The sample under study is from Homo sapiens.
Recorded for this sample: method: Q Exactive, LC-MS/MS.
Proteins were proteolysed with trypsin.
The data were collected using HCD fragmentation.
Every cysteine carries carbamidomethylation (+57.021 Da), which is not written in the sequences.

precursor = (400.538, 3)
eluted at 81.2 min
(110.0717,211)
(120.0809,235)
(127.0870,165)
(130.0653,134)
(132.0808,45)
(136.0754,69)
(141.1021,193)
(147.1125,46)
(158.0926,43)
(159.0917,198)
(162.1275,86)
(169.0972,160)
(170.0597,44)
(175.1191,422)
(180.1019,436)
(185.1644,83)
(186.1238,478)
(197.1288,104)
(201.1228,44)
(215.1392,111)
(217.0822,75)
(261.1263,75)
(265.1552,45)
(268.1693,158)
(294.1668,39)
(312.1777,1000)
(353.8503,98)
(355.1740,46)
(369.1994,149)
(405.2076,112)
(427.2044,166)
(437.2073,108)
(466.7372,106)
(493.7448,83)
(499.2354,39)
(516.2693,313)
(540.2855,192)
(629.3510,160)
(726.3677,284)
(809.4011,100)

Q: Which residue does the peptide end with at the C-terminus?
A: R = arginine.

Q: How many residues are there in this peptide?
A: It has 9 residues.

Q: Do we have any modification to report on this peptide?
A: Yes, it has oxidation on M4.

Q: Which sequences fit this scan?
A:
  NVIM(+15.99)WLDHR (prob. 0.99)

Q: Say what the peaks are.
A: H immonium (110.0717), y1-NH3 (158.0926), W immonium (159.0917), y1 (175.1191), a2 (186.1238), internal IM(+15.99) (261.1263), y2-H2O (294.1668), y2 (312.1777), y5-NH3 2+ (355.1740), y6-CH4SO 2+ (405.2076), y3 (427.2044), y6 2+ (437.2073), y7 2+ (493.7448), y4 (540.2855), y5 (726.3677), y6-CH4SO (809.4011)

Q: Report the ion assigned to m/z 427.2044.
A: The peak at m/z 427.2044 comes from y3, that is, the last 3 residues (DHR), charge 1+.

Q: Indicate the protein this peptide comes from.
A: FGGY carbohydrate kinase domain-containing protein (FGGY, Q96C11), residues 110 to 118.

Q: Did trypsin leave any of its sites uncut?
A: There are none.

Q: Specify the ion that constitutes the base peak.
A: The ion observed at m/z 312.1777 is y2. It represents the last 2 residues (HR), charge 1+.